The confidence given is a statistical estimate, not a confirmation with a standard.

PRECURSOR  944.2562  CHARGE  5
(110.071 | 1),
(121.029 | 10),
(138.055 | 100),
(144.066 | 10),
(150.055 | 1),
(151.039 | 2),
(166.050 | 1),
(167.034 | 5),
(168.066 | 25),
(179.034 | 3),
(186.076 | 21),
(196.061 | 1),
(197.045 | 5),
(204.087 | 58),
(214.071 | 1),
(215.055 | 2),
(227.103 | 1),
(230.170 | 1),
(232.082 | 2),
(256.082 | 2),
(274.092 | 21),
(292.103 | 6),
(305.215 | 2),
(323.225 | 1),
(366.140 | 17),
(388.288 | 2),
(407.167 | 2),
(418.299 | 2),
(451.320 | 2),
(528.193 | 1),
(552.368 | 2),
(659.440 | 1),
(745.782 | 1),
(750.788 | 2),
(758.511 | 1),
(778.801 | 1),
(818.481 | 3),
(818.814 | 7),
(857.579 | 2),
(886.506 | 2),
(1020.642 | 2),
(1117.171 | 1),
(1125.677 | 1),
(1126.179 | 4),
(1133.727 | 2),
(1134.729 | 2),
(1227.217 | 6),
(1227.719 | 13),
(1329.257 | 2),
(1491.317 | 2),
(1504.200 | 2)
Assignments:
immonium H	110.071
ox HexNAc fragment	138.055
ox HexNAc fragment	144.066
ox HexNAc-2H2O	168.066
ox HexNAc-H2O	186.076
ox HexNAc	204.087
whole tag	305.215
ox HexHexNAc	366.140
b1+	418.299
y1+	451.320
ox Hex2HexNAc	528.193
y2+	552.368
b3+	659.440
Y0+++	750.788
b4+	758.511
Y1+++	818.481
Y1+++ isotope	818.814
b5+	857.579
b6+	1020.642
Y0++	1125.677
b7+	1133.727
b7+ isotope	1134.729
Y1++	1227.217
Y1++ isotope	1227.719
Match: (tmtpro)-LLQVVYLHSNNITK(tmtpro), glycosylated (about 2467 Da of glycan, composition uncertain), probability 0.90

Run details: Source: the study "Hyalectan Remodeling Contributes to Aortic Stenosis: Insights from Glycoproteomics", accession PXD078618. The sample was sourced from Homo sapiens. Experimental condition: material: aortic valve leaflet; extract: guanidine HCl extract, glycopeptide enriched (HILIC-Z); multiplexed groups: control valve, noncalcified and calcified regions of diseased valve, pooled reference. The peptides come from proteins digested with trypsin. Fragmentation by HCD; spectra measured on Orbitrap Ascend.